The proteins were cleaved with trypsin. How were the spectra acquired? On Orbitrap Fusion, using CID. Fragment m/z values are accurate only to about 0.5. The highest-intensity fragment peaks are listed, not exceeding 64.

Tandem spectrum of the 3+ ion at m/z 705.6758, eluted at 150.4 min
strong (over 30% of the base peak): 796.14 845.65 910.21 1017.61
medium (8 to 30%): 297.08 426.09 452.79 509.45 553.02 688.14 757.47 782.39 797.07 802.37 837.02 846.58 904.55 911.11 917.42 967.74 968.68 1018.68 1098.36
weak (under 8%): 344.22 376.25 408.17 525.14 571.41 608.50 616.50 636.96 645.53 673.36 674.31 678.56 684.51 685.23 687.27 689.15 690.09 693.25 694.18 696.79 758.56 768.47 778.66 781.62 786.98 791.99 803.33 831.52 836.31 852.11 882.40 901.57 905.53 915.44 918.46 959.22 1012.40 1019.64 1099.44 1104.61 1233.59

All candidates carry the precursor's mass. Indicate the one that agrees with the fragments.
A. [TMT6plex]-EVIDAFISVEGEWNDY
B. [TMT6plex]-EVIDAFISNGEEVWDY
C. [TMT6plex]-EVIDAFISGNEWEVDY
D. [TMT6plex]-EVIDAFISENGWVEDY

D, i.e. [TMT6plex]-EVIDAFISENGWVEDY.

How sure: almost certain
Interpreted peaks: {"297.08": "y2", "408.17": "y3-18", "426.09": "y3", "452.79": "b6^2", "509.45": "b7^2", "525.14": "y4", "553.02": "b8^2", "571.41": "b3", "693.25": "y5-18", "757.47": "b5", "758.56": "b5 isotope", "768.47": "y6", "796.14": "b12^2", "845.65": "b13^2", "882.40": "y7", "904.55": "b6", "905.53": "b6 isotope", "910.21": "b14^2", "967.74": "b15^2", "1017.61": "b7", "1018.68": "b7 isotope", "1098.36": "y9", "1099.44": "y9 isotope", "1104.61": "b8", "1233.59": "b9"}